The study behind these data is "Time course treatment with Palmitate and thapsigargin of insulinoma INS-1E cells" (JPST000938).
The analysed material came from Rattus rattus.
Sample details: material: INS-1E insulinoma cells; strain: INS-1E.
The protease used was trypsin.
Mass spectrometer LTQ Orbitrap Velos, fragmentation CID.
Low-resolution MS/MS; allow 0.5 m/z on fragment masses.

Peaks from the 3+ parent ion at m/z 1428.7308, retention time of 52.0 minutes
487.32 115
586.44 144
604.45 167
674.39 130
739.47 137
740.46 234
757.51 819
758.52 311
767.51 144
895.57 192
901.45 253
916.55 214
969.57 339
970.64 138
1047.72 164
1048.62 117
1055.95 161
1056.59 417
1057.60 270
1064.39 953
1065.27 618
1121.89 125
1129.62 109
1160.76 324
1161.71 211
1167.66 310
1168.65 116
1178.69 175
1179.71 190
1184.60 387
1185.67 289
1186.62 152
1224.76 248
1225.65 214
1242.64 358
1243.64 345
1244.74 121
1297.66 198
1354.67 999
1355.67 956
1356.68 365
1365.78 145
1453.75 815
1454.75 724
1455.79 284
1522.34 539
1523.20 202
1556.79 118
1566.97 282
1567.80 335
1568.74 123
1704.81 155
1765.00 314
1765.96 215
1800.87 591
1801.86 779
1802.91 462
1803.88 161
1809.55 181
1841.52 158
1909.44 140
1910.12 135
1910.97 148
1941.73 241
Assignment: (+304.21)-VTVYQM(+15.99)SLPSESTGIEDPTQPHIVGIQSPDQQAALAR, probability 99%
Mods: an iTRAQ 8-plex tag on the N-terminus and oxidation on M6; Share of listed intensity explained: 55%; Order not shown by the fragments: V1-V3, M6-S7, L8-E16, P18-T19, Q20-H22, P29-D30, Q31-R37
Explained peaks: b_2-H2O (487.32), b_3-H2O (586.44), b_3 (604.45), a_4 or y_7-H2O (739.47), y_7-NH3 (740.46), y_7 (757.51), y_7 isotope (758.52), b_4 (767.51), b_5 (895.57), y_17++ or b_14++ (901.45), y_9 (969.57), y_9 isotope (970.64), y_10 (1056.59), y_10 isotope (1057.60), y_20++ (1064.39), y_21++ (1121.89), b_7 (1129.62), b_19++ (1178.69), y_11 (1184.60), y_11 isotope (1185.67), y_12 (1297.66), y_13 (1354.67), y_13 isotope (1355.67), y_14 (1453.75), y_14 isotope (1454.75), y_15 (1566.97), y_15 isotope (1567.80), b_14 or y_17 (1800.87)